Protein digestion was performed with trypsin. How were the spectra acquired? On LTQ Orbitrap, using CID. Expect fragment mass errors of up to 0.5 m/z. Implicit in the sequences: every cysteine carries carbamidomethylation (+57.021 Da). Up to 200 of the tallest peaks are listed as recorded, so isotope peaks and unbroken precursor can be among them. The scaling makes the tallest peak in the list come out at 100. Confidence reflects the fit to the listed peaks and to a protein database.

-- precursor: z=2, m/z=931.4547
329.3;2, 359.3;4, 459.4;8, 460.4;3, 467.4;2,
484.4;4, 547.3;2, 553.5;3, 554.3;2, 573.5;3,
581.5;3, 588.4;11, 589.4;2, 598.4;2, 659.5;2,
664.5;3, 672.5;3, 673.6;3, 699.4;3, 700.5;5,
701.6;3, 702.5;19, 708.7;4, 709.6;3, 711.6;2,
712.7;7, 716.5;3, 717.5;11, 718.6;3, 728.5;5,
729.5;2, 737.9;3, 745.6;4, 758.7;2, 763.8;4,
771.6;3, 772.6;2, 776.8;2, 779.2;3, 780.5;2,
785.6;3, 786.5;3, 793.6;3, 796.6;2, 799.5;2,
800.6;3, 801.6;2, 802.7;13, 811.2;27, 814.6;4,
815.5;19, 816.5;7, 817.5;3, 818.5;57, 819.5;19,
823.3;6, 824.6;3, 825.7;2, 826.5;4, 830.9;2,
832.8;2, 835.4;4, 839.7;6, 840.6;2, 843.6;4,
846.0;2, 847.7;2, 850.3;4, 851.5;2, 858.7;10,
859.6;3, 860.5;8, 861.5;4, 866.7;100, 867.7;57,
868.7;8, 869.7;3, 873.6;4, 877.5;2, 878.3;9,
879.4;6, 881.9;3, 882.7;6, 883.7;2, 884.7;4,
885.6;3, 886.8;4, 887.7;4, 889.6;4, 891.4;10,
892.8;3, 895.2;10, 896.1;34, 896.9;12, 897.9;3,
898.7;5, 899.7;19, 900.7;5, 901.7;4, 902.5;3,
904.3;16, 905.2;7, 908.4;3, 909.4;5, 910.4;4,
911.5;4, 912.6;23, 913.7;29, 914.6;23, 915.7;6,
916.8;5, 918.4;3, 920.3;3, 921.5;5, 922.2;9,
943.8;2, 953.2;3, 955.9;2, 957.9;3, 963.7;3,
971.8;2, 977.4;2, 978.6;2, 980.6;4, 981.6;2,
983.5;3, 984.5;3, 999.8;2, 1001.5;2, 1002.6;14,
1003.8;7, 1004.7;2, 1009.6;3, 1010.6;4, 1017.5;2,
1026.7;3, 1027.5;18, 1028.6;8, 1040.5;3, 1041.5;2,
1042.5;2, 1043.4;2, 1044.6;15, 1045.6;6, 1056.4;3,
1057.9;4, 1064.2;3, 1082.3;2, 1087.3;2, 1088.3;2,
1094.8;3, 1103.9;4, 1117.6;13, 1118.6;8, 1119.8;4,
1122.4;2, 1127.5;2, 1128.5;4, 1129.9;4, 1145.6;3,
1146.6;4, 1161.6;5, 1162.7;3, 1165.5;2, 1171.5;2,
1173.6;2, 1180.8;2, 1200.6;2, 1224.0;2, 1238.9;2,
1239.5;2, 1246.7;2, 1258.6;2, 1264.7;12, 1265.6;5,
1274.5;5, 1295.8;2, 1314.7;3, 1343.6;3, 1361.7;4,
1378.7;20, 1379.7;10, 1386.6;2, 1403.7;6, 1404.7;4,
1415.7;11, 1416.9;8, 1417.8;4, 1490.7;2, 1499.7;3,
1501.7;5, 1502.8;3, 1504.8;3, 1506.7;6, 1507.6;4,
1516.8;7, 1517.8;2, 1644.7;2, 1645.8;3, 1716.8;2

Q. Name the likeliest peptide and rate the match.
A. AGLNQNM[+15.9949]DAITEELQAK
Est. probability: 99%
Could also be: none close

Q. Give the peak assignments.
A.
* 329.3 = y3-NH3
* 459.4 = y4
* 460.4 = y4 iso1
* 467.4 = b5-NH3
* 484.4 = b5
* 588.4 = y5
* 589.4 = y5 iso1
* 598.4 = b6
* 699.4 = y6-H2O
* 717.5 = y6
* 718.6 = y6 iso1
* 811.2 = y14^2
* 818.5 = y7
* 819.5 = y7 iso1
* 858.7 = y15-H2O^2
* 896.1 = y16^2
* 1002.6 = y9
* 1003.8 = y9 iso1
* 1027.5 = b10-NH3
* 1028.6 = b10-NH3 iso1
* 1044.6 = b10
* 1045.6 = b10 iso1
* 1117.6 = y10
* 1118.6 = y10 iso1
* 1128.5 = b11-NH3
* 1145.6 = b11
* 1264.7 = y11
* 1265.6 = y11 iso1
* 1361.7 = y12-NH3
* 1378.7 = y12
* 1379.7 = y12 iso1
* 1386.6 = b13-NH3
* 1403.7 = b13
* 1404.7 = b13 iso1
* 1506.7 = y13
* 1507.6 = y13 iso1
* 1516.8 = b14
* 1517.8 = b14 iso1